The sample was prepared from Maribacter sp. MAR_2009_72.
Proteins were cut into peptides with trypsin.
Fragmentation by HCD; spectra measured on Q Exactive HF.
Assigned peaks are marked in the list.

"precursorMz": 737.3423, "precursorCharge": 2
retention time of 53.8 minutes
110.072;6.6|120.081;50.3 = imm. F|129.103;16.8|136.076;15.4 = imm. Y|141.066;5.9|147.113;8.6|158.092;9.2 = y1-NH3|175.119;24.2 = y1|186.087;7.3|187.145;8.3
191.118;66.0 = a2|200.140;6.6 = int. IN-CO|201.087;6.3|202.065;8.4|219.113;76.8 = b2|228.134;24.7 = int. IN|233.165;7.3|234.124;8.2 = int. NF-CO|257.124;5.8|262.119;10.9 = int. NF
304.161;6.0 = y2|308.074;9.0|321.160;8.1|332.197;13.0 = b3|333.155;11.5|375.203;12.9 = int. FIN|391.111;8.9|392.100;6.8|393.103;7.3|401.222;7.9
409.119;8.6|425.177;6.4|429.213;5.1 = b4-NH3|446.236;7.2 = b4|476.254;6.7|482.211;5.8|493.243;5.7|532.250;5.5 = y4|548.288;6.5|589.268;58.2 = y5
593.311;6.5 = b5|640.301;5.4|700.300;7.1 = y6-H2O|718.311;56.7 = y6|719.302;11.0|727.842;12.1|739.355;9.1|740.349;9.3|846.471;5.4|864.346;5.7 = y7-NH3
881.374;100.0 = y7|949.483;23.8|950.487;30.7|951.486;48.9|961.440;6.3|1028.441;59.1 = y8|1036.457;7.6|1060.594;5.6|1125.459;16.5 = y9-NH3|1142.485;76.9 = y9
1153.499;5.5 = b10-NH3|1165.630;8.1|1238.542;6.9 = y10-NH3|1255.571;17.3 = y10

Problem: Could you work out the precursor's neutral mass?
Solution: 1472.670 Da, i.e. (m/z − 1.00728) × 2.

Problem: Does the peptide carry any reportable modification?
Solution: None to report.

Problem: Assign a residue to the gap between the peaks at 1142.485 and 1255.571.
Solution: Peak-to-peak difference 113.086; matches leucine or isoleucine (L/I), residue mass 113.084.

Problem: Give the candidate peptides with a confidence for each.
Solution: AFINFYEGNNER (almost certain, 99%)

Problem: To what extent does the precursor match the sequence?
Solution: The theoretical value, m/z 737.3415, yields a relative error of +1.1 ppm.

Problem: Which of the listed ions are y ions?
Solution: y1, y2, y4, y5, y6, y7, y8, y9 and y10.

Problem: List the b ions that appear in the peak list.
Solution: b2, b3, b4 and b5.

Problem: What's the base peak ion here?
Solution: m/z 881.374 is y7: the last 7 residues (YEGNNER), charge 1+.